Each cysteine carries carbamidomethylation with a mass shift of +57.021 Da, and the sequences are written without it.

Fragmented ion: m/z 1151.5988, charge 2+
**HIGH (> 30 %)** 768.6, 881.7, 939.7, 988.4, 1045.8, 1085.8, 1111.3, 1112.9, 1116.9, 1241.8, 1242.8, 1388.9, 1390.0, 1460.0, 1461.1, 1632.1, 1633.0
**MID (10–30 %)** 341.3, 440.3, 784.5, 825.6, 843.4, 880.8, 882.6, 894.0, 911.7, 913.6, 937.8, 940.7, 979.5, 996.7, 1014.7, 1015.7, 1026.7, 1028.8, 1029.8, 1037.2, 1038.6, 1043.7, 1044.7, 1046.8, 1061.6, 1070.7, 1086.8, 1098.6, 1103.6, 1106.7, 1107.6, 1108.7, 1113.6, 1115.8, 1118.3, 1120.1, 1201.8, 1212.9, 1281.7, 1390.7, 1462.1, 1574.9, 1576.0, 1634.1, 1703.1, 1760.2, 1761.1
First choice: LVDTNGAGDAFVGGFLSQLVHGK
Assignment confidence: 0.98
Modified residues: none; Molecular formula: C103H160N28O32; Error: +3.3 ppm; Matched intensity: 58%; Cleavages seen: 16 of 22; Observed mass: 2301.183 Da; Residues whose order the peaks leave open: L1-V2, V12-G13, S17-L19, H21-K23
Fragment annotation: 341.3 y3, 440.3 y4, 768.6 y7, 881.7 y8, 1028.8 y9, 1085.8 y10, 1241.8 y12, 1388.9 y13, 1460.0 y14, 1574.9 y15, 1632.1 y16, 1703.1 y17, 1760.2 y18, 880.8 y18^2, 937.8 y19^2, 988.4 y20^2, 1045.8 y21^2, 1061.6 b11, 825.6 b9-H2O, 1043.7 b11-H2O, 1044.7 b11-NH3, 882.6 y8 isotope, 1086.8 y10 isotope, 1242.8 y12 isotope, 1390.0 y13 isotope, 1461.1 y14 isotope, 1633.0 y16 isotope, 1761.1 y18 isotope

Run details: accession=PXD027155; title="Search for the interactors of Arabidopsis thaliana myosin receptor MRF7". Organism(s): Arabidopsis thaliana. Recorded for this sample: strain: Col-0; material: whole seedlings; genotype: wild type; treatment: GFP-Trap pull-down; time: 2 weeks; medium: half-strength MS agar; extract: GFP-Trap co-immunoprecipitate, in-gel trypsin digest. The peptides result from digestion with trypsin. The mass spectrometer used was LTQ Orbitrap Velos, with CID as the fragmentation method. Fragment masses are of low resolution, good to about 0.5 m/z.